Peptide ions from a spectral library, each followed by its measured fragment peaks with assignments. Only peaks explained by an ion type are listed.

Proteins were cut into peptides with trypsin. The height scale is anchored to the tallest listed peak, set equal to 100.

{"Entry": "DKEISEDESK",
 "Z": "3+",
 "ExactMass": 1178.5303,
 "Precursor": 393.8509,
 "data": {"84.082": [30, "immonium K-NH3"], "102.055": [15, "immonium E"], "147.109": [15, "y_1"], "216.133": [22, "a_2"], "217.084": [30, "int. SE"], "226.113": [22, "b_2-H2O"], "234.151": [44, "y_2"], "244.138": [15, "b_2"], "245.075": [15, "int. ED"], "287.138": [15, "b_5++"], "304.131": [15, "y_5++"], "338.650": [22, "y_6-H2O++"], "339.144": [15, "y_6-NH3++"], "345.181": [30, "a_3"], "347.650": [22, "y_6++"], "351.676": [15, "b_6++"], "355.151": [15, "b_3-H2O"], "363.184": [22, "y_3"], "373.174": [52, "b_3"], "387.850": [15, "prec-H2O+++"], "458.261": [15, "a_4"], "478.211": [100, "y_4"], "479.208": [22, "y_4 13C"], "486.251": [67, "b_4"], "555.283": [22, "b_5-H2O"], "573.299": [22, "b_5"], "589.250": [44, "y_5-H2O"], "607.259": [67, "y_5"], "608.253": [44, "y_5 13C"], "694.299": [44, "y_6"]}}
Certainty: high, 99%

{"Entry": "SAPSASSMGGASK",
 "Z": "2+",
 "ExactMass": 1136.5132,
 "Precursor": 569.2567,
 "data": {"147.114": [24, "y_1"], "159.076": [24, "b_2"], "238.119": [37, "b_3-H2O"], "414.185": [24, "b_5"], "419.234": [24, "y_5"], "481.732": [24, "y_11-NH3++"], "490.234": [100, "y_11++"], "724.329": [49, "y_8"], "795.360": [49, "y_9"], "864.383": [24, "y_10-H2O"], "882.385": [76, "y_10"], "904.366": [24, "b_11"], "979.469": [24, "y_11"], "980.481": [24, "y_11 13C"]}}
Certainty: fairly high, 90%